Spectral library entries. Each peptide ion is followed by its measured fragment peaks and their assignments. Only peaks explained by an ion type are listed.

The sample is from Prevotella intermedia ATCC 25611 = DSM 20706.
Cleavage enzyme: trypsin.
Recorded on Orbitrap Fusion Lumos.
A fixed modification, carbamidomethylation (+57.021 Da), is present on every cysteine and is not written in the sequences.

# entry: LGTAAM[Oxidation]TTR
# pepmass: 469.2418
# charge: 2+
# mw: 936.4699
  86.096 100 <immonium L/I>
  143.118 12 <a2>
  171.113 27 <b2>
  175.119 56 <y1>
  254.150 17 <b3-H2O>
  272.159 15 <b3>
  298.146 10 <y5(2+)>
  375.185 15 <y7-H2O(2+)>
  377.215 16 <y3>
  403.694 38 <y8-H2O(2+)>
  524.250 29 <y4>
  531.288 32 <y5-CH4SO>
  595.287 39 <y5>
  602.326 26 <y6-CH4SO>
  666.325 52 <y6>
  703.370 12 <y7-CH4SO>
  760.395 27 <y8-CH4SO>
  806.383 16 <y8-H2O>
  824.394 31 <y8>
How sure: high

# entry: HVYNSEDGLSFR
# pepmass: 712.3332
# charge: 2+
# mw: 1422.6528
  110.071 27 <immonium H>
  120.080 1 <immonium F>
  136.075 2 <immonium Y>
  171.113 1 <int. GL>
  175.119 5 <y1>
  209.139 69 <a2>
  237.134 50 <b2>
  305.161 1 <y2-NH3>
  322.187 1 <y2>
  382.187 12 <b3-H2O>
  392.193 2 <y3-NH3>
  400.198 4 <b3>
  409.219 2 <y3>
  514.240 2 <b4>
  579.325 25 <y5>
  694.351 6 <y6>
  703.325 3 <precursor-H2O(2+)>
  703.823 4 <precursor-NH3(2+)>
  823.393 4 <y7>
  845.342 3 <b7>
  910.425 10 <y8>
  1007.444 4 <y9-NH3>
  1024.471 23 <y9>
  1169.519 3 <y10-H2O>
  1170.508 6 <y10-NH3>
  1187.531 100 <y10>
  1269.577 1 <y11-NH3>
  1286.598 22 <y11>
How sure: high

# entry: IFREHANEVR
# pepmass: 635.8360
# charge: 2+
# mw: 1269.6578
  110.071 8 <immonium H>
  175.119 47 <y1>
  274.187 100 <y2>
  417.261 12 <b3>
  497.245 14 <y8-NH3(2+)>
  499.246 19 <b8(2+)>
  546.304 11 <b4>
  548.782 11 <b9(2+)>
  570.779 16 <y9-NH3(2+)>
  588.309 19 <y5>
  626.834 14 <precursor-H2O(2+)>
  627.323 53 <precursor-NH3(2+)>
  683.362 11 <b5>
  725.367 19 <y6>
  754.403 11 <b6>
  836.406 13 <y7-H2O>
  854.409 21 <y7>
  868.436 9 <b7>
  969.489 28 <a8>
  997.484 81 <b8>
  1096.554 26 <b9>
How sure: high